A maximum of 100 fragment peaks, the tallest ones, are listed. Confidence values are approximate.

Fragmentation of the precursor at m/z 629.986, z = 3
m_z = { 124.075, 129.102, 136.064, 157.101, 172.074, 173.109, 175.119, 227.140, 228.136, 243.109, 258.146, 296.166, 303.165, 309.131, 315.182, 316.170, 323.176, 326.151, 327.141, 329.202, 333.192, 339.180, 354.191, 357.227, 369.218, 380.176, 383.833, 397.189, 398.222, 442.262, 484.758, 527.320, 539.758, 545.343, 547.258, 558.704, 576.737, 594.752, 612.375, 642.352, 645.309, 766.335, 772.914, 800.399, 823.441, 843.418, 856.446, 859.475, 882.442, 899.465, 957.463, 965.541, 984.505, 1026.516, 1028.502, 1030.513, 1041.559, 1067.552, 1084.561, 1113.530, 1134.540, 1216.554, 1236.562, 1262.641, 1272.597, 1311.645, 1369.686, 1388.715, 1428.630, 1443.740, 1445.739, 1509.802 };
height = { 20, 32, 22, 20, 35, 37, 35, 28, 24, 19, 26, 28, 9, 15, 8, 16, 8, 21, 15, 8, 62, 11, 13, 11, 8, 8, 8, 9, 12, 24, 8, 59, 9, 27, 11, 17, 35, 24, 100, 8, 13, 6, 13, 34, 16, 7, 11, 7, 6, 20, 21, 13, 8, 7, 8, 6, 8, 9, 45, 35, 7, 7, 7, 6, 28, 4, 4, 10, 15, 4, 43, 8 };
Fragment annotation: 175.119 is y1, 333.192 is y3, 1388.715 is y13, 1445.739 is y14, 772.914 is y15++, 823.441 is y16++, 172.074 is b2, 243.109 is b3, 315.182 is y3-H2O, 316.170 is y3-NH3, 800.399 is y7-NH3, 899.465 is y8-NH3, 1084.561 is y10-NH3, 1272.597 is y12-NH3, 326.151 is b4-H2O, 258.146 is internal TVG
Putative peptide: NGATVGVGMGQVNRVDSAR, probability 90%
Chemical formula: C75H130N28O27S
Monoisotopic mass: 1886.9381 Da
Share of listed intensity explained: 32%
Bonds covered: 7 of 18
Protein's organism: Corynebacterium glutamicum
Measured neutral mass: 1886.936 Da

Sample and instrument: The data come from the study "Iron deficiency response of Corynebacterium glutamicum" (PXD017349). Derived from Corynebacterium glutamicum ATCC 13032. Sample details: strain: ATCC 13032; genotype: wild type; material: cells; medium: glucose minimal medium; time: late exponential phase; treatment: regular iron; dose: 36 µM iron. Protease for the digest: trypsin. MS used: TripleTOF 6600.